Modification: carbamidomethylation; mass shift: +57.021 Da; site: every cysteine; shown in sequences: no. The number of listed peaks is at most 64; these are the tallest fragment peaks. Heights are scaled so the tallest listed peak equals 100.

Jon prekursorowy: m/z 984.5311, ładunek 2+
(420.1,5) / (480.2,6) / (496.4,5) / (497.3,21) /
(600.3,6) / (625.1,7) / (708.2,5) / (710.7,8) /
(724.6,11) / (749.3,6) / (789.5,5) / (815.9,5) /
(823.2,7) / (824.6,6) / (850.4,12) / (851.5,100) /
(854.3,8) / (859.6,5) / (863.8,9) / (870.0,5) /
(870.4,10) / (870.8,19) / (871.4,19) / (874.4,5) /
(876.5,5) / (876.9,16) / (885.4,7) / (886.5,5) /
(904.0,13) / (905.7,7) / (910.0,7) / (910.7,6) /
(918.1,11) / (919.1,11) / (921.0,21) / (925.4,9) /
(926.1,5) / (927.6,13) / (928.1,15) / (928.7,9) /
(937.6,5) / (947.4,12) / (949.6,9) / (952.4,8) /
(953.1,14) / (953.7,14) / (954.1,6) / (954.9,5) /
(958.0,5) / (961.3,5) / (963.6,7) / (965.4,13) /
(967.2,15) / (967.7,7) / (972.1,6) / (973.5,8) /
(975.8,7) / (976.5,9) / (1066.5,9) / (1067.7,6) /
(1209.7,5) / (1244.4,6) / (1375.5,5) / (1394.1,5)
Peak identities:
480.2  y4-NH3
497.3  y4
724.6  y6
789.5  y14++
874.4  a9
876.9  y16++
885.4  b9-NH3
937.6  y8
1066.5  y9
1067.7  y9 isotope
1244.4  b12
Candidate peptides:
  SESSALNNVENVVKPRPK (near certain, 99%)
PTMs: none | Molecular formula: C83H142N26O29 | Calculated mass: 1967.0436 Da | Mass error: +2.1 ppm | Explained intensity: 15% | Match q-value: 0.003 | Observed mass: 1967.048 Da

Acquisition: Biological source: Arabidopsis thaliana. Seedlings grown 12 days on Cu-sufficient or Cu-deficient plates; TST-AGO1 complexes purified on Strep-Tactin XT; short SDS-PAGE, in-gel trypsin digestion, C18 desalting; nanoLC C18 60 min gradient, Orbitrap Fusion positive DDA Top50 with CID ion-trap MS/MS. The sample: strain: Col-0; material: seedlings; time: 12 days growth; extract: Strep-Tactin affinity purification of TST-AGO1 complexes. Enzyme used for proteolysis: trypsin. Fragment spectra were generated by CID and measured on Orbitrap Fusion. Expect fragment mass errors of up to 0.5 m/z.